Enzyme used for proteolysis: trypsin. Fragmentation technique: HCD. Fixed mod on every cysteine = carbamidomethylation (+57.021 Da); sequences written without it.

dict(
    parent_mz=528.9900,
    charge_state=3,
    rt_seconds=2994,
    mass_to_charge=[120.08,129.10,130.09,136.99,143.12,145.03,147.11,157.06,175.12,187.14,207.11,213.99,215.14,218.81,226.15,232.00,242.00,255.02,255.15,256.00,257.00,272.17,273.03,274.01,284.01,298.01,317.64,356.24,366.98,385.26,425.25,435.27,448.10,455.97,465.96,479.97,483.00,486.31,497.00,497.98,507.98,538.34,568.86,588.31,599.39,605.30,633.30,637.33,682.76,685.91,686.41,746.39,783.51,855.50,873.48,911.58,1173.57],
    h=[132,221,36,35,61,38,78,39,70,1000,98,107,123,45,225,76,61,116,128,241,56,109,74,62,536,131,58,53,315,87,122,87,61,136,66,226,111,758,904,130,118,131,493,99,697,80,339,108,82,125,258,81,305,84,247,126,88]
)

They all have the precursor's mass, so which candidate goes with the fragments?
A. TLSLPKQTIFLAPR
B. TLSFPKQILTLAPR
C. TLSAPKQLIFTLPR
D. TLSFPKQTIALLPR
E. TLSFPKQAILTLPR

E
Matched b and y ions: 4 for A, 7 for B, 6 for C, 8 for D and 11 for E.

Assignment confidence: confident, 99%
Assignments: {"175.12": "y1", "272.17": "y2", "385.26": "y3", "486.31": "y4", "599.39": "y5", "783.51": "y7", "911.58": "y8", "568.86": "y10²⁺", "685.91": "y12²⁺", "215.14": "b2", "873.48": "b8", "255.15": "y2-NH3", "187.14": "a2", "226.15": "internal PK", "425.25": "internal PKQA", "538.34": "internal PKQAI", "120.08": "imm F"}